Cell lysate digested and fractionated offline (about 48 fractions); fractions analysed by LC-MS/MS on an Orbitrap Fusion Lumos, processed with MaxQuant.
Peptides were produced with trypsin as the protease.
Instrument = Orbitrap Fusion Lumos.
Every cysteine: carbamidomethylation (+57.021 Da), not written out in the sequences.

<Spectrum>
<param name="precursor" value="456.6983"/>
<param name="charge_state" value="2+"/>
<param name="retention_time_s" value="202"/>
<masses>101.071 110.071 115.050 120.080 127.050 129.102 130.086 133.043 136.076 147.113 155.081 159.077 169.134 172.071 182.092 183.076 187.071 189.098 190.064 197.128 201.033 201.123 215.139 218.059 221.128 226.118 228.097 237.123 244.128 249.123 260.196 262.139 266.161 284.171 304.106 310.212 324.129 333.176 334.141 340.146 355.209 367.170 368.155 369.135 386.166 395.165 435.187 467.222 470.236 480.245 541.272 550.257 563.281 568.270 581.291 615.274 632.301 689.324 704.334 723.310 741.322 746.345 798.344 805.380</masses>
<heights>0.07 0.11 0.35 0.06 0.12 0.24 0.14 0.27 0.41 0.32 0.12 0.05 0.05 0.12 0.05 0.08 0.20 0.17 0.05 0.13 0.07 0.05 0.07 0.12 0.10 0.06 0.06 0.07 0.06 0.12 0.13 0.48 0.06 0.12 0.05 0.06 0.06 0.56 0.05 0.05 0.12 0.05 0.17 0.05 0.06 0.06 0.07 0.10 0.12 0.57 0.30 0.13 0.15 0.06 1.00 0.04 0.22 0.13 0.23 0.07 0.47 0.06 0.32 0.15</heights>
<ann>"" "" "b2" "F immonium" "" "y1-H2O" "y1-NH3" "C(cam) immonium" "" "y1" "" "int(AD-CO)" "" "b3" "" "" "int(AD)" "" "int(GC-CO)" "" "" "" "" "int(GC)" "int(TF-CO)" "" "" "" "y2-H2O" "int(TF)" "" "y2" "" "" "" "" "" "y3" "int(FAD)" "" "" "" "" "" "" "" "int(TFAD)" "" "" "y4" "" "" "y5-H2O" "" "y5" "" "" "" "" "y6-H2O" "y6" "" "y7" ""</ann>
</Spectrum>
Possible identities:
* GGGCTFADK (confident)
Modifications: only the fixed ones | Molecular formula: C37H57N11O14S | Calculated monoisotopic mass: 911.3807 Da | Share of listed intensity explained: 58% | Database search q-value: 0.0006 | Neutral mass: 911.382 Da | Residues the ladder does not order: none